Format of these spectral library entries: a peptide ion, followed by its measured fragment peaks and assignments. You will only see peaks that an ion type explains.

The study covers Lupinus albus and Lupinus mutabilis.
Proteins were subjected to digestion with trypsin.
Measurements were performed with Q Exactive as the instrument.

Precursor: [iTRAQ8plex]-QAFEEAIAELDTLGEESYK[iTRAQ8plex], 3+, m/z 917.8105
215.138	65	internal TL
259.094	34	internal EE
305.211	67	whole tag
429.200	77	internal AELD
433.269	210	b1
451.317	326	y1
504.307	152	b2
614.380	232	y2
651.376	155	b3
701.412	325	y3
780.422	157	b4
830.454	237	y4
909.460	339	b5
941.479	36	y5-H2O
952.499	37	a6
959.496	183	y5
980.497	999	b6
998.508	83	y6-H2O
1016.518	886	y6
1065.583	38	a7
1093.581	668	b7
1129.604	144	y7
1164.618	347	b8
1230.652	88	y8
1293.661	470	b9
1327.655	38	y9-H2O
1345.674	101	y9
1406.736	86	b10
1521.771	76	b11
Match probability: 99%

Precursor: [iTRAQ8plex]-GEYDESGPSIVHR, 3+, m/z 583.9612
136.078	890	Y immonium
175.121	597	y1
305.212	514	whole tag
312.181	259	y2
354.714	367	y6++
362.234	286	b1
383.225	153	y7++
411.248	430	y3
463.281	187	a2
491.277	999	b2
524.329	292	y4
611.364	510	y5
654.339	333	b3
708.417	602	y6
765.438	507	y7
769.366	812	b4
852.471	472	y8
898.409	271	b5
1042.460	150	b7
Match probability: 99%

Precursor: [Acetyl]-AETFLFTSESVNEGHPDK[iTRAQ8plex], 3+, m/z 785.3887
305.211	197	whole tag
326.137	777	b3-H2O
344.148	374	b3
451.318	999	y1
473.205	543	b4-H2O
491.217	262	b4
643.836	168	y9++
663.398	666	y3
708.355	101	y10++
751.872	202	y11++
802.391	249	y12++
857.477	115	y5
866.928	115	y13-H2O++
875.933	336	y13++
932.479	144	y14++
1100.560	131	y7
Match probability: 99%

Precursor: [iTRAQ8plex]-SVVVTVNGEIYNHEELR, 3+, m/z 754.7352
136.078	640	Y immonium
175.122	218	y1
288.203	248	y2
305.213	280	whole tag
392.239	416	b1
473.303	147	b2-H2O
491.316	597	b2
546.286	158	y4
590.383	999	b3
630.306	143	y10++
683.348	245	y5
689.450	622	b4
772.486	337	b5-H2O
790.497	336	b5
797.383	351	y6
960.456	807	y7
1073.549	219	y8
1202.585	185	y9
1259.595	326	y10
Match probability: 99%

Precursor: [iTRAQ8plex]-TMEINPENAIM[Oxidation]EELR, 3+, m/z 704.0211
104.056	51	M immonium
175.121	144	y1
288.205	160	y2
305.210	95	whole tag
341.145	210	internal NPE
406.257	208	b1
412.185	80	internal PENA
417.251	79	y3
519.282	64	b2-H2O
537.301	257	b2
546.296	113	y4
577.296	46	y10-CH4SO++
600.790	85	y10-NH3++
609.297	160	y10++
629.327	207	y5-CH4SO
638.349	131	a3
648.328	39	b3-H2O
666.343	999	b3
693.319	264	y5
742.412	177	y6-CH4SO
779.426	360	b4
806.410	174	y6
813.447	152	y7-CH4SO
877.445	158	y7
893.469	841	b5
927.490	475	y8-CH4SO
991.488	326	y8
1056.531	84	y9-CH4SO
1102.516	65	y9-H2O
1120.537	109	y9
1153.587	314	y10-CH4SO
1217.584	206	y10
Match probability: 99%